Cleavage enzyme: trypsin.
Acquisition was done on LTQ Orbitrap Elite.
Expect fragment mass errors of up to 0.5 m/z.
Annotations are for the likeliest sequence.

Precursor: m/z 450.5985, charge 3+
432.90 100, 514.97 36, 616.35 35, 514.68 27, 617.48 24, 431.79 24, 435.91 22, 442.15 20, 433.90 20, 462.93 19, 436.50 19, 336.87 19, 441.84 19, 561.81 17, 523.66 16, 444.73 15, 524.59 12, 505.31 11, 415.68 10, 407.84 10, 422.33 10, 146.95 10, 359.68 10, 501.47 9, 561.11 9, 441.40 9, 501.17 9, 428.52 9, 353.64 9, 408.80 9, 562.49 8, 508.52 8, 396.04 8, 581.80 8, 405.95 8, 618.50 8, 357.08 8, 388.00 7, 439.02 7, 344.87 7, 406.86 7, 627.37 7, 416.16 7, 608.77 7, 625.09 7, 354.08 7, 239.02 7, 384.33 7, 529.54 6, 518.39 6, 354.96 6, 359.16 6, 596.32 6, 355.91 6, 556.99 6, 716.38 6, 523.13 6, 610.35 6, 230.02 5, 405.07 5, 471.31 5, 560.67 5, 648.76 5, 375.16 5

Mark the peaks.
146.95 -> y1 +K; 501.47 -> y4 +IQI; 616.35 -> y5 +D; 415.68 -> y7++ +NV; 561.11 -> y9++ +KY; 625.09 -> y10++ +K; 230.02 -> b2 +TK; 444.73 -> p-H2O+++

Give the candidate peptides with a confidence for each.
TKKYNVDIQIK
Estimated confidence: very strong
Other contenders: none close

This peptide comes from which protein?
Inhibitor of g-type lysozyme (pliG, P76002), residues 123 to 133.